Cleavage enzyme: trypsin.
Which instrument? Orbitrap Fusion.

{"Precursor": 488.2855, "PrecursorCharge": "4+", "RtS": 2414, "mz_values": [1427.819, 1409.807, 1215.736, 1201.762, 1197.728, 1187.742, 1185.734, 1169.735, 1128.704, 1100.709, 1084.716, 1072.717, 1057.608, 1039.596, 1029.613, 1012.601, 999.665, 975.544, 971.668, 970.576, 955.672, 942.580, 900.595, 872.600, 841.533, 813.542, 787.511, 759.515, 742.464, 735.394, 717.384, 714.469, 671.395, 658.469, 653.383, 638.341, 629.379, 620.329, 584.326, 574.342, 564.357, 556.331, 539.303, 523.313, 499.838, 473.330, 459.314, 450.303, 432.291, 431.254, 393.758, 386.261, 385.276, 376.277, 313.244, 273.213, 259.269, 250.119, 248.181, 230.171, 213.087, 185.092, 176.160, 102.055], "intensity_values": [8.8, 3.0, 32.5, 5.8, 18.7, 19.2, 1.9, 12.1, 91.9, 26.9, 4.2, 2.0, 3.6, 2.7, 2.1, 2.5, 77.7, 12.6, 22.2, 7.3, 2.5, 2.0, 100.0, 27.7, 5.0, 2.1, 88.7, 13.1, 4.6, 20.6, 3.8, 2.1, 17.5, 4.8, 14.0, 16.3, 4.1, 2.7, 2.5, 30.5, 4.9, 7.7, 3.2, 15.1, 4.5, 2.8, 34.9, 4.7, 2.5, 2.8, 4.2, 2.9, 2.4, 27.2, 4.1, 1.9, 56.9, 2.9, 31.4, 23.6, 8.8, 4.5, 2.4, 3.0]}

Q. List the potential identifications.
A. [TMT6plex]-AK[TMT6plex]EIVESPDM[Oxidation]K[TMT6plex], 99%

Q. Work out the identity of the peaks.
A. y1 376.277, y2 523.313, y3 638.341, y4 735.394, b2 658.469, b3 787.511, b4 900.595, b5 999.665, b6 1128.704, b7 1215.736, b9 1427.819, y2-CH4SO 459.314, y3-CH4SO 574.342, y3-H2O 620.329, y4-CH4SO 671.395, y4-H2O 717.384, b7-H2O 1197.728, b9-H2O 1409.807, a1 273.213, a3 759.515, a4 872.600, a5 971.668, a6 1100.709, a7 1187.742, internal-SP 185.092, internal-PD 213.087, Imm-E 102.055, whole tag 230.171

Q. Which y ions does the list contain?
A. y1, y2, y3 and y4.